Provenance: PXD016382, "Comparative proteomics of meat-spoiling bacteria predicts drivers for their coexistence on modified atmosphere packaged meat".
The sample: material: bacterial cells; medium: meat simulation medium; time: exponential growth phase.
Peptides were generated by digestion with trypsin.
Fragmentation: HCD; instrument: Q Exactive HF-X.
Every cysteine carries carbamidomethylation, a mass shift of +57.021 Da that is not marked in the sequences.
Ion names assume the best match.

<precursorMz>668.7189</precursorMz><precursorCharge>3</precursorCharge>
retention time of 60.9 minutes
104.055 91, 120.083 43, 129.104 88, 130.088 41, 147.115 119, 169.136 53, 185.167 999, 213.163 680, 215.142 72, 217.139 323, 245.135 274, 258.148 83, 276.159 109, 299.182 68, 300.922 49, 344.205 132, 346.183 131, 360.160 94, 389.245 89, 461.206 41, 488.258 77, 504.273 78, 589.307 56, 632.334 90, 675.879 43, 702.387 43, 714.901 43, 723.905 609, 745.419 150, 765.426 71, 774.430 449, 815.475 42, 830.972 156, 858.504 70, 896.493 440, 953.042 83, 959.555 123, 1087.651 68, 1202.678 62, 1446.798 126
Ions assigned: 147.115: y1 +K; 276.159: y2 +E; 389.245: y3 +I; 504.273: y4 +D; 632.334: y5 +Q; 745.419: y6 +I; 858.504: y7 +I; 959.555: y8 +T; 1087.651: y9 +K; 1202.678: y10 +D; 1446.798: y12 +PF; 723.905: y12++; 774.430: y13++ +T; 830.972: y14++ +I; 896.493: y15++ +M; 953.042: y16++ +L; 213.163: b2 +VL; 344.205: b3 +M; 129.104: y1-H2O; 130.088: y1-NH3; 258.148: y2-H2O; 714.901: y12-H2O++; 765.426: y13-H2O++; 185.167: a2; 215.142: internal IT; 217.139: internal LM-CO; 245.135: internal LM; 346.183: internal MIT; 360.160: internal PFD; 461.206: internal TPFD; 488.258: internal PFDK; 589.307: internal PFDKT; 702.387: internal PFDKTI; 104.055: Imm-M; 120.083: Imm-F
Top candidate: VLMITPFDKTIIQDIEK (0.99)
PTMs: none | Chemical formula: C92H154N20O27S | Calculated monoisotopic mass: 2003.1013 Da | Explained intensity: 96% | Bond coverage: 15 of 16 | Protein: Ribosome-recycling factor (frr, A0A2R8A0F8) | Position in protein: 64-80 | Taxon: Carnobacterium divergens | Neutral mass: 2003.135 Da